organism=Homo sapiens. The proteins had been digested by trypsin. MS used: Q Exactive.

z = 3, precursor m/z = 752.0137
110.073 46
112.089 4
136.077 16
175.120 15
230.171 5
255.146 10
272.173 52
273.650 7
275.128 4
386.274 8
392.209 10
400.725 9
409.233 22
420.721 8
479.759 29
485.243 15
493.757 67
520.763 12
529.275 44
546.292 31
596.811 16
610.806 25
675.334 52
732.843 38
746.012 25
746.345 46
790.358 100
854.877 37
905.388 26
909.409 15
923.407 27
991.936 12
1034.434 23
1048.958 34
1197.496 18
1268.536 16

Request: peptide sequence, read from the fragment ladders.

The precursor, m/z 752.0137 with charge state 3+, has neutral mass 2253.019 Da.

y series from the C-terminal end, starting value H2O + H+ (19.018):
y1 175.120: +156.102 = R
y2 272.173: +97.053 = P
y3 409.233: +137.060 = H
y4 546.292: +137.059 = H
y5 675.334: +129.042 = E
y6 790.358: +115.024 = D
y7 905.388: +115.030 = D
y8 1034.434: +129.046 = E
y9 1197.496: +163.062 = Y
y10 1268.536: +71.040 = A
Step from the last y ion to MH+: 985.49 = a gap (residues unknown)

So far the sequence reads [985.49]AYEDDEHHPR, with masses in place of the unread parts.

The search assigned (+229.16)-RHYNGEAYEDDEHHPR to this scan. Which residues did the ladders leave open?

Gap 985.49 -> (+229.16)-RHYNGE (985.493)
Its calculated mass is 2253.015 Da, and the precursor gives 2253.019.

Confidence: 99%
Peak assignments: y1 at 175.120; y2 at 272.173; y3 at 409.233; y4 at 546.292; y4++ at 273.650; y5 at 675.334; y6 at 790.358; y7 at 905.388; y8 at 1034.434; y9 at 1197.496; y10 at 1268.536; b1 at 386.274; b4++ at 400.725; b6++ at 493.757; b7++ at 529.275; b8++ at 610.806; b10++ at 732.843; b12++ at 854.877; b13++ at 923.407; b14++ at 991.936; y2-NH3 at 255.146; y3-NH3 at 392.209; b5-NH3++ at 420.721; b6-NH3++ at 485.243; b7-NH3++ at 520.763; precursor-H2O+++ at 746.012; precursor-NH3+++ at 746.345; int HH at 275.128; immonium H at 110.073; immonium R-NH3 at 112.089; immonium Y at 136.077; cleaved tag at 230.171